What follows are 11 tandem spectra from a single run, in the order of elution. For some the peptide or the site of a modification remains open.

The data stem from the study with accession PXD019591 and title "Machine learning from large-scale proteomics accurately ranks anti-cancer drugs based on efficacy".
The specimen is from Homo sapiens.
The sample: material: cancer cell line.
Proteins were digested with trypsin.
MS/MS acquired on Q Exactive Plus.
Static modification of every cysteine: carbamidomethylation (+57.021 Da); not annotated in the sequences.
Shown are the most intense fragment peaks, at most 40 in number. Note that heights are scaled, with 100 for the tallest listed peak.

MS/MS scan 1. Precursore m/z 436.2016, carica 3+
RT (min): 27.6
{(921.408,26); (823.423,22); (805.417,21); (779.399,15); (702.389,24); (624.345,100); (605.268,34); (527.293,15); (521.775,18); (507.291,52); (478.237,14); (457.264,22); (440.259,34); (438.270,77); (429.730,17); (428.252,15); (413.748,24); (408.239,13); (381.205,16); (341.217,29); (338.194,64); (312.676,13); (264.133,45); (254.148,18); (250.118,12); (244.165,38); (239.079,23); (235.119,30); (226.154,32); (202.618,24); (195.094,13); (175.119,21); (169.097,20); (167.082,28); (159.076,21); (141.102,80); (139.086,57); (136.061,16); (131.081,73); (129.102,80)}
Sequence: S[Phospho]PPSPHPSPPAR
Certainty: 0.95
Mods: phosphorylation on S1 | Precursor error: -2.9 ppm | Protein: Centlein (CNTLN, Q9NXG0) | Order not fixed by the main ion series: S1-P2, P3-S4, P9-A11
What each peak is:
{(921.408,26) ?; (823.423,22) ?; (805.417,21) ?; (779.399,15) ?; (702.389,24) ?; (624.345,100) y6; (605.268,34) ?; (527.293,15) y5; (521.775,18) y10++; (507.291,52) ?; (478.237,14) ?; (457.264,22) ?; (440.259,34) y4; (438.270,77) ?; (429.730,17) y8++; (428.252,15) ?; (413.748,24) ?; (408.239,13) ?; (381.205,16) y7++; (341.217,29) ?; (338.194,64) ?; (312.676,13) y6++; (264.133,45) b3-H3PO4; (254.148,18) ?; (250.118,12) ?; (244.165,38) ?; (239.079,23) ?; (235.119,30) ?; (226.154,32) ?; (202.618,24) ?; (195.094,13) ?; (175.119,21) y1; (169.097,20) ?; (167.082,28) b2-H3PO4; (159.076,21) ?; (141.102,80) ?; (139.086,57) ?; (136.061,16) ?; (131.081,73) ?; (129.102,80) ?}

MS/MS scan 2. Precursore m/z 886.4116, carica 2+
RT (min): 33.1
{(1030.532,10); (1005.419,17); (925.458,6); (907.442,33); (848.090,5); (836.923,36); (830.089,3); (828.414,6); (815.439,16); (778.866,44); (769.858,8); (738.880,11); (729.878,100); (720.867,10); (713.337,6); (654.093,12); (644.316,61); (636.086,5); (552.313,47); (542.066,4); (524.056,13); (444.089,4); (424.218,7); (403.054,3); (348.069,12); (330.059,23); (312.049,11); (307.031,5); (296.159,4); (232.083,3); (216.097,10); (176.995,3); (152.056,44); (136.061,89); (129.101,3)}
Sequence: TNPPTQKPPS[Phospho]PPMSGR
Certainty: 0.90
Mods: phosphorylation on S10 | Precursor error: -2.1 ppm | Protein: Abl interactor 1 (ABI1, Q8IZP0) | Order not fixed by the main ion series: T1-N2, P3-K7, P8-S10, P11-R16
What each peak is:
{(1030.532,10) b10-H3PO4; (1005.419,17) y9; (925.458,6) ?; (907.442,33) y9-H3PO4; (848.090,5) ?; (836.923,36) ?; (830.089,3) ?; (828.414,6) ?; (815.439,16) ?; (778.866,44) y14++; (769.858,8) y14-H2O++; (738.880,11) ?; (729.878,100) y14-H3PO4++; (720.867,10) ?; (713.337,6) y7-H3PO4; (654.093,12) ?; (644.316,61) y6; (636.086,5) ?; (552.313,47) internal PPTQK; (542.066,4) ?; (524.056,13) ?; (444.089,4) ?; (424.218,7) b8-NH3++; (403.054,3) ?; (348.069,12) ?; (330.059,23) ?; (312.049,11) ?; (307.031,5) ?; (296.159,4) internal PPT; (232.083,3) ?; (216.097,10) b2; (176.995,3) ?; (152.056,44) ?; (136.061,89) ?; (129.101,3) ?}

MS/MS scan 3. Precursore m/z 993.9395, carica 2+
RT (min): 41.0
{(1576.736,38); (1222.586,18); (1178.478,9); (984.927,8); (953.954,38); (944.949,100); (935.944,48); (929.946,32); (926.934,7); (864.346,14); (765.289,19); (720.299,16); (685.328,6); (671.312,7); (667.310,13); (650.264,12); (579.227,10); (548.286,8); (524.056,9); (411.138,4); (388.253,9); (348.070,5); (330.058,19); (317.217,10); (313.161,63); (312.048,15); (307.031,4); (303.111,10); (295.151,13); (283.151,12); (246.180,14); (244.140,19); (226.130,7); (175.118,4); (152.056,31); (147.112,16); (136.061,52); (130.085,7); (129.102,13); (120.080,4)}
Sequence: RSS[Phospho]PAADVQGENFCAAVK
Certainty: 0.95
Could also be: RS[Phospho]SPAADVQGENFCAAVK [0.05]
Too few site-determining ions to place the modification firmly.
Mods: phosphorylation on S3 | Precursor error: -1.1 ppm | Protein: Leukocyte immunoglobulin-like receptor subfamily B member 4 (LILRB4, Q8NHJ6) | Order not fixed by the main ion series: R1-S2, P4-A5, V8-E11, N12-F13
What each peak is, assuming the first:
{(1576.736,38) y15; (1222.586,18) y11; (1178.478,9) b11; (984.927,8) p-H2O++; (953.954,38) ?; (944.949,100) p-H3PO4++; (935.944,48) ?; (929.946,32) ?; (926.934,7) ?; (864.346,14) ?; (765.289,19) b7; (720.299,16) b13++; (685.328,6) ?; (671.312,7) b13-H3PO4++; (667.310,13) b7-H3PO4; (650.264,12) b6; (579.227,10) b5; (548.286,8) y5; (524.056,9) ?; (411.138,4) b3; (388.253,9) y4; (348.070,5) ?; (330.058,19) ?; (317.217,10) y3; (313.161,63) b3-H3PO4; (312.048,15) ?; (307.031,4) ?; (303.111,10) internal CAA; (295.151,13) ?; (283.151,12) ?; (246.180,14) y2; (244.140,19) b2; (226.130,7) b2-H2O; (175.118,4) ?; (152.056,31) ?; (147.112,16) y1; (136.061,52) ?; (130.085,7) y1-NH3; (129.102,13) y1-H2O; (120.080,4) imm. F}

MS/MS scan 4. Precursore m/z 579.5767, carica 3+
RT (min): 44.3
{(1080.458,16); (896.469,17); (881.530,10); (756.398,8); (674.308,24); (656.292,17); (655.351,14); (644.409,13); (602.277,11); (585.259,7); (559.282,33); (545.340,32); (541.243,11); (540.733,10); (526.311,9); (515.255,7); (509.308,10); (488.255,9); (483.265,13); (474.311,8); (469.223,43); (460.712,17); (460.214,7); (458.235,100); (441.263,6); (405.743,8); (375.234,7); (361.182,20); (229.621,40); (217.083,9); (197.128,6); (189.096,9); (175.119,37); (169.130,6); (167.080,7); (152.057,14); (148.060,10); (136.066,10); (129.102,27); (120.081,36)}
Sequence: KSEQEFS[Phospho]FDTPADR
Certainty: 0.90
Mods: phosphorylation on S7 | Precursor error: -0.5 ppm | Protein: Protein SCAF11 (SCAF11, Q99590) | Order not fixed by the main ion series: K1-E5, F6-F8, A12-D13
What each peak is:
{(1080.458,16) b9-H3PO4; (896.469,17) ?; (881.530,10) ?; (756.398,8) ?; (674.308,24) y6; (656.292,17) ?; (655.351,14) ?; (644.409,13) ?; (602.277,11) b5; (585.259,7) ?; (559.282,33) y5; (545.340,32) ?; (541.243,11) ?; (540.733,10) b9-H3PO4++; (526.311,9) ?; (515.255,7) ?; (509.308,10) ?; (488.255,9) ?; (483.265,13) ?; (474.311,8) ?; (469.223,43) ?; (460.712,17) ?; (460.214,7) ?; (458.235,100) y4; (441.263,6) ?; (405.743,8) ?; (375.234,7) ?; (361.182,20) y3; (229.621,40) y4++; (217.083,9) internal SE; (197.128,6) ?; (189.096,9) ?; (175.119,37) y1; (169.130,6) ?; (167.080,7) ?; (152.057,14) ?; (148.060,10) ?; (136.066,10) ?; (129.102,27) ?; (120.081,36) imm. F}

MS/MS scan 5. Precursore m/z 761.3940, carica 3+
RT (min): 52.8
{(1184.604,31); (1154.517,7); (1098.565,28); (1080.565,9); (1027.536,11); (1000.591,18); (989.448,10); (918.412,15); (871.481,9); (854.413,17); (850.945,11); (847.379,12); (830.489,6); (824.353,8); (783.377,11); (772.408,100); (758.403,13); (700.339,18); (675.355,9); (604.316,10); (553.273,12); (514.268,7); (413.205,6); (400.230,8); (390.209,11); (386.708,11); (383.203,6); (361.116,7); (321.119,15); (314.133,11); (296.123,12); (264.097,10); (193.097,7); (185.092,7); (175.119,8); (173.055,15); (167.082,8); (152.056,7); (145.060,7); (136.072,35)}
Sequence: SPLRPT[Phospho]PVVAPSEVPAGFPQR
Certainty: 0.60
Could also be: S[Phospho]PLRPTPVVAPSEVPAGFPQR [0.35]
Too few site-determining ions to place the modification firmly.
Protein: H2.0-like homeobox protein (HLX, Q14774)
What each peak is, assuming the first:
{(1184.604,31) y11; (1154.517,7) ?; (1098.565,28) b10; (1080.565,9) b10-H2O; (1027.536,11) b9; (1000.591,18) b10-H3PO4; (989.448,10) ?; (918.412,15) ?; (871.481,9) y8; (854.413,17) ?; (850.945,11) ?; (847.379,12) ?; (830.489,6) b8-H3PO4; (824.353,8) ?; (783.377,11) ?; (772.408,100) y7; (758.403,13) ?; (700.339,18) ?; (675.355,9) y6; (604.316,10) y5; (553.273,12) ?; (514.268,7) b9++; (413.205,6) internal PSEV; (400.230,8) y3; (390.209,11) ?; (386.708,11) y7++; (383.203,6) y3-NH3; (361.116,7) ?; (321.119,15) ?; (314.133,11) internal PSE; (296.123,12) internal PSE-H2O; (264.097,10) ?; (193.097,7) ?; (185.092,7) b2; (175.119,8) y1; (173.055,15) ?; (167.082,8) b2-H2O; (152.056,7) ?; (145.060,7) ?; (136.072,35) ?}

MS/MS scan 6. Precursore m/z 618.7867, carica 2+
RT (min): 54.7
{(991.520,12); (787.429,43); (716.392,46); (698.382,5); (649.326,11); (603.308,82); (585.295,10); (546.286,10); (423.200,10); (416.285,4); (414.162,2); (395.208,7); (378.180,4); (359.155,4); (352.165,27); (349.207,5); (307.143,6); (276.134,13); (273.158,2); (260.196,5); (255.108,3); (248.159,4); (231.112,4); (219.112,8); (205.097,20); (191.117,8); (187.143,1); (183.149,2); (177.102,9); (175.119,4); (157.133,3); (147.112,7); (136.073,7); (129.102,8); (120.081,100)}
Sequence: FGFAIGS[Phospho]QTTK
Certainty: 0.98
Mods: phosphorylation on S7 | Precursor error: +0.1 ppm | Protein: PEST proteolytic signal-containing nuclear protein (PCNP, Q8WW12) | Order not fixed by the main ion series: F1-G2, I5-Q8
What each peak is:
{(991.520,12) y10-H3PO4; (787.429,43) y8-H3PO4; (716.392,46) y7-H3PO4; (698.382,5) ?; (649.326,11) ?; (603.308,82) y6-H3PO4; (585.295,10) ?; (546.286,10) y5-H3PO4; (423.200,10) b4; (416.285,4) ?; (414.162,2) ?; (395.208,7) a4; (378.180,4) ?; (359.155,4) ?; (352.165,27) b3; (349.207,5) y3; (307.143,6) ?; (276.134,13) internal GFA; (273.158,2) ?; (260.196,5) ?; (255.108,3) ?; (248.159,4) y2; (231.112,4) ?; (219.112,8) internal FA; (205.097,20) b2; (191.117,8) internal FA-CO; (187.143,1) ?; (183.149,2) ?; (177.102,9) a2; (175.119,4) ?; (157.133,3) ?; (147.112,7) y1; (136.073,7) ?; (129.102,8) y1-H2O; (120.081,100) imm. F}

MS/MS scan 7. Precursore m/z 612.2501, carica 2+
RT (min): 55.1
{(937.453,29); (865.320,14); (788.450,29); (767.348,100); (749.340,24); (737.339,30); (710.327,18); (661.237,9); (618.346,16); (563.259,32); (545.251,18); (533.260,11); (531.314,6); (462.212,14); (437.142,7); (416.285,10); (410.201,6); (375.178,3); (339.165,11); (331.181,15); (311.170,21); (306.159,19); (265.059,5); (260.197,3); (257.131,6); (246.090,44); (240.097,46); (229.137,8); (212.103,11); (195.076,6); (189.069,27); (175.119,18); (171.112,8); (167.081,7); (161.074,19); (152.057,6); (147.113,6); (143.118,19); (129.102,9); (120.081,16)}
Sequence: GMGLGFTSS[Phospho]MR
Certainty: 0.75
Could also be: GMGLGFTS[Phospho]SMR [0.25]
Too few site-determining ions to place the modification firmly.
Protein: Arginine/serine-rich coiled-coil protein 2 (RSRC2, Q7L4I2)
What each peak is, assuming the first:
{(937.453,29) y9-H3PO4; (865.320,14) y7; (788.450,29) ?; (767.348,100) y7-H3PO4; (749.340,24) ?; (737.339,30) ?; (710.327,18) y6-H3PO4; (661.237,9) y5; (618.346,16) ?; (563.259,32) b6; (545.251,18) b6-H2O; (533.260,11) ?; (531.314,6) ?; (462.212,14) y4-H3PO4; (437.142,7) ?; (416.285,10) ?; (410.201,6) ?; (375.178,3) y3-H3PO4; (339.165,11) ?; (331.181,15) ?; (311.170,21) ?; (306.159,19) y2; (265.059,5) ?; (260.197,3) ?; (257.131,6) ?; (246.090,44) b3; (240.097,46) ?; (229.137,8) ?; (212.103,11) ?; (195.076,6) ?; (189.069,27) b2; (175.119,18) y1; (171.112,8) internal GL; (167.081,7) ?; (161.074,19) a2; (152.057,6) ?; (147.113,6) ?; (143.118,19) internal GL-CO; (129.102,9) ?; (120.081,16) imm. F}

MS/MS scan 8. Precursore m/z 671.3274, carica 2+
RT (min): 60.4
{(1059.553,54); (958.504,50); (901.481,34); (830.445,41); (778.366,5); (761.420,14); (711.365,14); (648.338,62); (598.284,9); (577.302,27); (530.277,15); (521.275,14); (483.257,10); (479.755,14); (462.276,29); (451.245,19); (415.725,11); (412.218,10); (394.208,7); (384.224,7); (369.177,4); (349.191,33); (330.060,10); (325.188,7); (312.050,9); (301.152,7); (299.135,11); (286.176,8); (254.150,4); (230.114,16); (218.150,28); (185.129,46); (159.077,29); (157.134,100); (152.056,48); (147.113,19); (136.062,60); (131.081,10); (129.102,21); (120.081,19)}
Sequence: AITGAS[Phospho]LADIMAK
Certainty: 0.99
Mods: phosphorylation on S6 | Precursor error: -0.6 ppm | Protein: Large ribosomal subunit protein eL24 (RPL24, P83731) | Order not fixed by the main ion series: A1-I2, G4-S6
What each peak is:
{(1059.553,54) y11-H3PO4; (958.504,50) y10-H3PO4; (901.481,34) y9-H3PO4; (830.445,41) y8-H3PO4; (778.366,5) ?; (761.420,14) y7; (711.365,14) ?; (648.338,62) y6; (598.284,9) ?; (577.302,27) y5; (530.277,15) y11-H3PO4++; (521.275,14) ?; (483.257,10) b6-H3PO4; (479.755,14) y10-H3PO4++; (462.276,29) y4; (451.245,19) y9-H3PO4++; (415.725,11) y8-H3PO4++; (412.218,10) ?; (394.208,7) ?; (384.224,7) ?; (369.177,4) ?; (349.191,33) y3; (330.060,10) ?; (325.188,7) b4-H2O; (312.050,9) ?; (301.152,7) ?; (299.135,11) ?; (286.176,8) b3; (254.150,4) ?; (230.114,16) internal TGA; (218.150,28) y2; (185.129,46) b2; (159.077,29) internal TG; (157.134,100) a2; (152.056,48) ?; (147.113,19) y1; (136.062,60) ?; (131.081,10) internal TG-CO; (129.102,21) y1-H2O; (120.081,19) ?}

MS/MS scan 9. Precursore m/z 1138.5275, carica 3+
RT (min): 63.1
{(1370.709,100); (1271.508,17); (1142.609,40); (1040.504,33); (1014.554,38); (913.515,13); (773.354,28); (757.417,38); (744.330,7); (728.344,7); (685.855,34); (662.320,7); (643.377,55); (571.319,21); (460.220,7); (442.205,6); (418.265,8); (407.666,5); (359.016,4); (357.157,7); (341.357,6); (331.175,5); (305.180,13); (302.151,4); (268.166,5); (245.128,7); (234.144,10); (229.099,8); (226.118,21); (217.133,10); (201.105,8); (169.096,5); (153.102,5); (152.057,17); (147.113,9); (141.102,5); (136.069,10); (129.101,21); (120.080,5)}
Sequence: MGITGNTS[Phospho]PFGQPFSQAGGQPMGATGVNPQLASK
Certainty: 0.75
Could also be: MGITGNT[Phospho]SPFGQPFSQAGGQPMGATGVNPQLASK [0.10]
Too few site-determining ions to place the modification firmly.
Protein: CREB-binding protein (CREBBP, Q92793)
What each peak is, assuming the first:
{(1370.709,100) y14; (1271.508,17) b12; (1142.609,40) y12; (1040.504,33) ?; (1014.554,38) y10; (913.515,13) y9; (773.354,28) ?; (757.417,38) y7; (744.330,7) b8-H3PO4; (728.344,7) ?; (685.855,34) y14++; (662.320,7) ?; (643.377,55) y6; (571.319,21) ?; (460.220,7) b5; (442.205,6) b5-H2O; (418.265,8) y4; (407.666,5) ?; (359.016,4) ?; (357.157,7) internal QPM; (341.357,6) ?; (331.175,5) ?; (305.180,13) y3; (302.151,4) b3; (268.166,5) ?; (245.128,7) internal PF; (234.144,10) y2; (229.099,8) internal PM; (226.118,21) internal QP; (217.133,10) internal PF-CO; (201.105,8) internal PM-CO; (169.096,5) ?; (153.102,5) ?; (152.057,17) ?; (147.113,9) y1; (141.102,5) ?; (136.069,10) ?; (129.101,21) y1-H2O; (120.080,5) imm. F}

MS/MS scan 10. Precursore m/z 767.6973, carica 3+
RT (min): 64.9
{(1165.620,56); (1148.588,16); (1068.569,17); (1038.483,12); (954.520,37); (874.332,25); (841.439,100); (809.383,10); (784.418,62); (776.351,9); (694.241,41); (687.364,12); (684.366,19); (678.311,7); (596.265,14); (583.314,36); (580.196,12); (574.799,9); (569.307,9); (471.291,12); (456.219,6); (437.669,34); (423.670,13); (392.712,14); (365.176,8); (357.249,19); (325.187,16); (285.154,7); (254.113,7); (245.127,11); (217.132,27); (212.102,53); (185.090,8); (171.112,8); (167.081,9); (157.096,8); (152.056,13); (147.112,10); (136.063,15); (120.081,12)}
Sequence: S[Phospho]PSLDNPTPFPNLGPSENPLK
Certainty: 0.75
Could also be: SPS[Phospho]LDNPTPFPNLGPSENPLK [0.20]
Too few site-determining ions to place the modification firmly.
Protein: Interferon regulatory factor 3 (IRF3, Q14653)
What each peak is, assuming the first:
{(1165.620,56) y11; (1148.588,16) y11-NH3; (1068.569,17) y10; (1038.483,12) b10-H3PO4; (954.520,37) y9; (874.332,25) b8-H2O; (841.439,100) y8; (809.383,10) ?; (784.418,62) y7; (776.351,9) ?; (694.241,41) b6; (687.364,12) y6; (684.366,19) ?; (678.311,7) ?; (596.265,14) b6-H3PO4; (583.314,36) y11++; (580.196,12) b5; (574.799,9) y11-NH3++; (569.307,9) internal PFPNL; (471.291,12) y4; (456.219,6) internal PFPN; (437.669,34) ?; (423.670,13) ?; (392.712,14) y7++; (365.176,8) ?; (357.249,19) y3; (325.187,16) internal PNL; (285.154,7) internal NLG; (254.113,7) b3-H3PO4; (245.127,11) internal PF; (217.132,27) internal PF-CO; (212.102,53) internal NP; (185.090,8) internal PS; (171.112,8) internal LG; (167.081,9) b2-H3PO4; (157.096,8) internal PS-CO; (152.056,13) ?; (147.112,10) y1; (136.063,15) ?; (120.081,12) imm. F}

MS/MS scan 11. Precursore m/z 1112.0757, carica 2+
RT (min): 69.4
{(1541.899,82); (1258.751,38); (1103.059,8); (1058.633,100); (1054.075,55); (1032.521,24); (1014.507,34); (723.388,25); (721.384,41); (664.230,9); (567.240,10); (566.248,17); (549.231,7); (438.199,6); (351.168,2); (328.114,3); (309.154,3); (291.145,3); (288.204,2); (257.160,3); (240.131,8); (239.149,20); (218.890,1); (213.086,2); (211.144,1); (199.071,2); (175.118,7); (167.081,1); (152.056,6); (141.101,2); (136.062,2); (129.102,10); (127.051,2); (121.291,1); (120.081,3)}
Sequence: QKS[Phospho]EEPSVSIPFLQTALLR
Certainty: 0.90
Mods: phosphorylation on S3 | Precursor error: +0.9 ppm | Protein: Centrosomal protein of 170 kDa (CEP170, Q5SW79) | Order not fixed by the main ion series: Q1-K2, S3-E5, P6-V8, S9-I10, P11-L17
What each peak is:
{(1541.899,82) y14; (1258.751,38) y11; (1103.059,8) p-H2O++; (1058.633,100) y9; (1054.075,55) ?; (1032.521,24) ?; (1014.507,34) ?; (723.388,25) ?; (721.384,41) ?; (664.230,9) b5-H2O; (567.240,10) ?; (566.248,17) ?; (549.231,7) ?; (438.199,6) ?; (351.168,2) ?; (328.114,3) ?; (309.154,3) ?; (291.145,3) ?; (288.204,2) y2; (257.160,3) b2; (240.131,8) b2-NH3; (239.149,20) b2-H2O; (218.890,1) ?; (213.086,2) ?; (211.144,1) internal IP; (199.071,2) ?; (175.118,7) y1; (167.081,1) ?; (152.056,6) ?; (141.101,2) ?; (136.062,2) ?; (129.102,10) ?; (127.051,2) ?; (121.291,1) ?; (120.081,3) imm. F}